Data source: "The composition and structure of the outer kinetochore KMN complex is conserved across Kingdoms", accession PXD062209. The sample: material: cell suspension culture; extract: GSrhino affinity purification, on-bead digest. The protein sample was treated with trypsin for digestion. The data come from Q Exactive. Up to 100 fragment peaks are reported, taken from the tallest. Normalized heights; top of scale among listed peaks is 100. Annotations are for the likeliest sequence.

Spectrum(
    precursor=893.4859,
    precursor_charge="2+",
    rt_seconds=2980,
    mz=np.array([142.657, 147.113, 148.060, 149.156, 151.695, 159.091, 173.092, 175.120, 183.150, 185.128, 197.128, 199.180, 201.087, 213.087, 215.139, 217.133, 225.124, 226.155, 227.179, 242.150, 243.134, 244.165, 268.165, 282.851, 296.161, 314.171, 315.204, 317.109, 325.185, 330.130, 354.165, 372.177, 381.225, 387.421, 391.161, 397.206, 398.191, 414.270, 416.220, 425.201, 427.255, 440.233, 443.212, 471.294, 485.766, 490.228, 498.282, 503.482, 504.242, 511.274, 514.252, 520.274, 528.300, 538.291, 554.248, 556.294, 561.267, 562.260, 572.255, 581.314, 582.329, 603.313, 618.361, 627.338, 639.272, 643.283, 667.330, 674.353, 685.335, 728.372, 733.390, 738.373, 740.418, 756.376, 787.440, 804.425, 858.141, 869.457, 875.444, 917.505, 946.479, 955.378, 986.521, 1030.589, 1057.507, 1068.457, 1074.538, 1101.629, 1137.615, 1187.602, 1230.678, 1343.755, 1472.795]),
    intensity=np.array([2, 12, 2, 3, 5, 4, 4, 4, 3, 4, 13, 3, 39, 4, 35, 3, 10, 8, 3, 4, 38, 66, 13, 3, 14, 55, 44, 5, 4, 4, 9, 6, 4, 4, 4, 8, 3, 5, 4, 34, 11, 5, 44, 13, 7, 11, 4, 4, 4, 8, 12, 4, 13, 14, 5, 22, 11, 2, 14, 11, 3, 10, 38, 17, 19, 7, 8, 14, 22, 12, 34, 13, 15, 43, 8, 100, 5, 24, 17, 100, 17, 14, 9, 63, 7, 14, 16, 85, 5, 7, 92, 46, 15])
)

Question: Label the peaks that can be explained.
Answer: 147.113 (y1 +K); 244.165 (y2 +P); 315.204 (y3 +A); 414.270 (y4 +V); 471.294 (y5 +G); 618.361 (y6 +F); 733.390 (y7 +D); 804.425 (y8 +A); 917.505 (y9 +L); 1030.589 (y10 +L); 1101.629 (y11 +A); 1230.678 (y12 +E); 1343.755 (y13 +L); 1472.795 (y14 +E); 243.134 (b2 +EL); 314.171 (b3 +A); 443.212 (b4 +E); 556.294 (b5 +L); 685.335 (b6 +E); 756.376 (b7 +A); 869.457 (b8 +L); 226.155 (y2-H2O); 225.124 (b2-H2O); 296.161 (b3-H2O); 425.201 (b4-H2O); 538.291 (b5-H2O); 667.330 (b6-H2O); 738.373 (b7-H2O); 215.139 (a2); 528.300 (a5); 173.092 (int. AE-CO); 185.128 (int. LA); 201.087 (int. AE); 268.165 (int. VAP); 325.185 (int. GVAP); 354.165 (int. ELE-H2O); 372.177 (int. ELE); 391.161 (int. ADFG); 427.255 (int. LAEL)

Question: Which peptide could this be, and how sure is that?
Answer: ELAELEALLADFGVAPK
Confidence in the match: near certain
Likely co-fragmented peptide: HDETGVSNDLYDFLQAFFAEHPK [z=3] - 381.225 (y3); 639.272 (b6); 728.372 (y6); 875.444 (y7); 946.479 (y8); 955.378 (b9); 1068.457 (b10); 1074.538 (y9)